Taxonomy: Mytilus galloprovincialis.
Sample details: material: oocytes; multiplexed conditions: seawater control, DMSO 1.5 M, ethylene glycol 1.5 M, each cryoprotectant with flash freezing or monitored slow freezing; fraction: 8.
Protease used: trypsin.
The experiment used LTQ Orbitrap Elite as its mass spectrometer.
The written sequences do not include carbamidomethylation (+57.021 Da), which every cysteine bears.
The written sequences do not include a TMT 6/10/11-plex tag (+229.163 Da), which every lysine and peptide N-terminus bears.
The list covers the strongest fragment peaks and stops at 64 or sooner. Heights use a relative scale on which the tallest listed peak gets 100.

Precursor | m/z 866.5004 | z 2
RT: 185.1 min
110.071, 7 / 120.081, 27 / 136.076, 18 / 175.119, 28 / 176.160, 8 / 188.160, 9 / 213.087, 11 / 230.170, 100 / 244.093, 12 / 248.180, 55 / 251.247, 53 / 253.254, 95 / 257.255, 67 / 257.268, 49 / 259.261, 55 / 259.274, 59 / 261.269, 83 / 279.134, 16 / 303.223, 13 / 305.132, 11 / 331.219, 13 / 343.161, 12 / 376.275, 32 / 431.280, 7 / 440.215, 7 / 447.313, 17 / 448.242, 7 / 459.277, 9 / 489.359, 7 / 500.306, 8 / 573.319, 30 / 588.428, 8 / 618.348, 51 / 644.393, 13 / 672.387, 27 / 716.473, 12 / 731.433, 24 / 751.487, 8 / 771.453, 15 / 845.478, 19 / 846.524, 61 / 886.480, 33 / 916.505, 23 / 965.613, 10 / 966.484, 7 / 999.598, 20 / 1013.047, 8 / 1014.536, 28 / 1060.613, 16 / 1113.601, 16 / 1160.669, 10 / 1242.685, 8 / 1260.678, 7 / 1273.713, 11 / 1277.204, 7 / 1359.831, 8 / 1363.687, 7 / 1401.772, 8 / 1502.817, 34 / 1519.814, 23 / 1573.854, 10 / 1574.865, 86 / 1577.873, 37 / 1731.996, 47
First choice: TQNVVDQVFALIR
Confidence in the match: 0.99
Next best: none
Intensity explained: 32%; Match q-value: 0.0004; Source protein: DNA replication licensing factor MCM7 (MCM7, A0A8B6GN57); Neutral mass: 1730.986 Da
Marked peaks: imm F at 120.081, y1 at 175.119, cleaved tag at 230.170, a1 at 303.223, b1 at 331.219, int VDQ at 343.161, a2 at 431.280, b2 at 459.277, b3 at 573.319, a4 at 644.393, b4 at 672.387, b5 at 771.453, y7 at 846.524, b6 at 886.480, b7 at 1014.536, y9 at 1060.613, b8 at 1113.601, b9 at 1260.678, y11 at 1273.713, y12 at 1401.772, p at 1731.996
Another precursor seems to contribute: MSVAINAFTVTAYPDINIAK [z=3] - y1 at 376.275, y2 at 447.313, b2 at 448.242, b4 at 618.348, b5 at 731.433, b6 at 845.478, b7 at 916.505, y7 at 999.598